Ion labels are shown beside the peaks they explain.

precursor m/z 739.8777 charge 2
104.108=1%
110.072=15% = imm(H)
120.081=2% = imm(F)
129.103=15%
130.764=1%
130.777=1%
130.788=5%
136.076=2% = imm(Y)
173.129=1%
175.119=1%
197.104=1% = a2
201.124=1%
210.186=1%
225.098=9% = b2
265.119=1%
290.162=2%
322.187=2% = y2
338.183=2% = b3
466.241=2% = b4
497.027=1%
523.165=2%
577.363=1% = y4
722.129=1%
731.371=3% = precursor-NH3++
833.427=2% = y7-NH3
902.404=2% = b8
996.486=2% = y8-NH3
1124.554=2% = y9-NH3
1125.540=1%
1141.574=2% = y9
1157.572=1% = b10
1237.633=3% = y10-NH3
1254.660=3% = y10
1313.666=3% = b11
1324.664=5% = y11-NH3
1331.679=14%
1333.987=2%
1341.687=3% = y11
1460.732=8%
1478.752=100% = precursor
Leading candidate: HSIQYSGEVRRF (99%)
Elemental formula: C65H99N21O19 | Theoretical neutral mass: 1477.7426 Da | Error: -1.2 ppm | Explained intensity: 74% | Cleavages seen: 7 of 11 | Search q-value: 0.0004 | Protein's organism: Homo sapiens | Precursor neutral mass: 1477.741 Da | Order not fixed by the main ion series: Y5-E8, V9-R10

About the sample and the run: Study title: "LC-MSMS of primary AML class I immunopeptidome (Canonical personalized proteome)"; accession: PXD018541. The sample is from Homo sapiens. The study sought tumor-specific antigens for an anti-leukemia vaccine by deep profiling of MHC class I-presented peptides from primary acute myeloid leukemia samples of 19 patients. Immunopeptidomes were searched against personalized canonical proteomes derived from each patient's RNA sequencing. One patient sample was expanded as a xenograft tumor in immunodeficient mice. Sample conditions: material: leukemic blasts; clinical group: acute myeloid leukemia; extract: MHC class I peptides. The spectra come from peptides that were not subjected to protease digestion. The instrument in this experiment was Q Exactive HF.